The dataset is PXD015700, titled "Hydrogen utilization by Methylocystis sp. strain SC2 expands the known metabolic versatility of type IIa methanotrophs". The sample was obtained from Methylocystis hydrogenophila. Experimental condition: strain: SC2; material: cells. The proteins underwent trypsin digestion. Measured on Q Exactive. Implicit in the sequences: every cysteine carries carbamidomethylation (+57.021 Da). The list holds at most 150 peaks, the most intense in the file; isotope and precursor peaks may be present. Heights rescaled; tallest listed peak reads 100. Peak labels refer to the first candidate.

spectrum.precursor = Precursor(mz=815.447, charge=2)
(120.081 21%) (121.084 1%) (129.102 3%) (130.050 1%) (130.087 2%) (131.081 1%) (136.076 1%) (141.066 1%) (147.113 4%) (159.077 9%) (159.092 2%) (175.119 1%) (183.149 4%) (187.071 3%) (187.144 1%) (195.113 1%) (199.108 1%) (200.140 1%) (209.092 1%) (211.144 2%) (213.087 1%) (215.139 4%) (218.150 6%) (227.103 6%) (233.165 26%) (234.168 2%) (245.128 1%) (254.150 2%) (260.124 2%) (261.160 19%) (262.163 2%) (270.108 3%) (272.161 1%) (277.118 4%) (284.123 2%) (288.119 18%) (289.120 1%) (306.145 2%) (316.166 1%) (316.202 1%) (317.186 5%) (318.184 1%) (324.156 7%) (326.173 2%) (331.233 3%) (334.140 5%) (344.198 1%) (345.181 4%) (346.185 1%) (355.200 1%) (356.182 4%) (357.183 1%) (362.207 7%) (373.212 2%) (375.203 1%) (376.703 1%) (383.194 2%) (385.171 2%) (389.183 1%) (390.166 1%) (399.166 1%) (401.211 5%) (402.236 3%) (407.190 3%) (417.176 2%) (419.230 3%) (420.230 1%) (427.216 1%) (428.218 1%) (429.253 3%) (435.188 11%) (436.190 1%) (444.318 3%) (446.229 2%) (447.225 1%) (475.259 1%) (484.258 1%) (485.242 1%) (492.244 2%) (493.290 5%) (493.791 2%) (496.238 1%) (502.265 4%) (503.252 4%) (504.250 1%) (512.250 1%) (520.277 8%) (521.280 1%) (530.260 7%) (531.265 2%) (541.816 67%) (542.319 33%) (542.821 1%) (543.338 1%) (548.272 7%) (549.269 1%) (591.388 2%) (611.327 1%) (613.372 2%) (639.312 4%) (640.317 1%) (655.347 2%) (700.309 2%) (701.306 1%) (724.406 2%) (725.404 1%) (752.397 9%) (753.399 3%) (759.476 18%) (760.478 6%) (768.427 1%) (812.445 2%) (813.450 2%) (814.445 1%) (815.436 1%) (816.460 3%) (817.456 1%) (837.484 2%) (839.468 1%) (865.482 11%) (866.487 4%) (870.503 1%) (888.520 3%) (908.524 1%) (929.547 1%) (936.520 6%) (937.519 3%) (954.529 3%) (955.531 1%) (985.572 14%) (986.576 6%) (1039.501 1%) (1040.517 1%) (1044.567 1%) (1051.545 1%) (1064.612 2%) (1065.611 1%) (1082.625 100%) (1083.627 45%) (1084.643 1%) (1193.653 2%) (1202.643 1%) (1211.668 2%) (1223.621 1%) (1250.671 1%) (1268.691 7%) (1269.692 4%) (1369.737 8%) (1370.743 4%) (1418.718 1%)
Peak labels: 147.113 (y1 +K), 218.150 (y2 +A), 331.233 (y3 +I), 444.318 (y4 +L), 591.388 (y5 +F), 759.476 (y7 +PA), 888.520 (y8 +E), 985.572 (y9 +P), 493.290 (y9²⁺), 1082.625 (y10 +P), 541.816 (y10²⁺), 1211.668 (y11 +E), 1268.691 (y12 +G), 1369.737 (y13 +T), 261.160 (b2 +FL), 362.207 (b3 +T), 419.230 (b4 +G), 548.272 (b5 +E), 1039.501 (b10), 129.102 (y1-H2O), 130.087 (y1-NH3), 200.140 (y2-H2O), 870.503 (y8-H2O), 1064.612 (y10-H2O), 1193.653 (y11-H2O), 1250.671 (y12-H2O), 344.198 (b3-H2O), 530.260 (b5-H2O), 233.165 (a2), 520.277 (a5), 131.081 (TG-CO internal), 141.066 (TG-H2O internal), 159.077 (TG internal), 187.071 (GE internal), 187.144 (LT-CO internal), 195.113 (PP internal), 199.108 (EP-CO internal), 209.092 (EP-H2O internal), 215.139 (LT internal), 227.103 (EP internal), 254.150 (LTG-H2O internal), 270.108 (TGE-H2O internal), 272.161 (LTG internal), 284.123 (GEP internal), 288.119 (TGE internal), 306.145 (EPP-H2O internal), 316.166 (PAF internal), 324.156 (EPP internal), 385.171 (TGEP internal), 429.253 (PAFL internal), 492.244 (PPEPA internal), 613.372 (PAFLIA internal), 639.312 (PPEPAF internal), 655.347 (PEPAFL internal), 120.081 (F immonium), 121.084 (F immonium isotope), 234.168 (a2 isotope), 262.163 (b2 isotope), 289.120 (TGE internal isotope), 420.230 (b4 isotope), 493.791 (y9²⁺ isotope), 521.280 (a5 isotope), 531.265 (b5-H2O isotope), 542.319 (y10²⁺ isotope), 542.821 (y10²⁺ 2nd isotope), 640.317 (PPEPAF internal isotope), 760.478 (y7 isotope), 986.576 (y9 isotope), 1065.611 (y10-H2O isotope), 1083.627 (y10 isotope), 1269.692 (y12 isotope), 1370.743 (y13 isotope)
Plausible peptides: {"FLTGEPPEPAFLIAK": 0.99}
Mods: none | Formula: C79H120N16O21 | Calculated monoisotopic mass: 1628.8814 Da | Explained intensity: 77% | Backbone bonds with an ion: 12 of 14 | Observed mass: 1628.879 Da | Order taken from the database: F1-L2, P9-A10